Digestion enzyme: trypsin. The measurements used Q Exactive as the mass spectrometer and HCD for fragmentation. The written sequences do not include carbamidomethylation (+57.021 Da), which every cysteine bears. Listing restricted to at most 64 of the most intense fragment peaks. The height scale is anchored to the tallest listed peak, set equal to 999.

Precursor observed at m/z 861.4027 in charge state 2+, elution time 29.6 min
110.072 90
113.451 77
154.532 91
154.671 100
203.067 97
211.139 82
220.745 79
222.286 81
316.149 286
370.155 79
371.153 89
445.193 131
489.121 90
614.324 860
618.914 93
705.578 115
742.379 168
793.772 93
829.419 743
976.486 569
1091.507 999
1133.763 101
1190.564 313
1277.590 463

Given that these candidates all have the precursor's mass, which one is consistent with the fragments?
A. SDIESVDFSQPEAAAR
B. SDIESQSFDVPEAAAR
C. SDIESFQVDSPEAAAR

Candidate A: SDIESVDFSQPEAAAR.

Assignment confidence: 99%
Ion assignments: 203.067: b2 | 316.149: b3 | 445.193: b4 | 614.324: y6 | 742.379: y7 | 829.419: y8 | 976.486: y9 | 1091.507: y10 | 1190.564: y11 | 1277.590: y12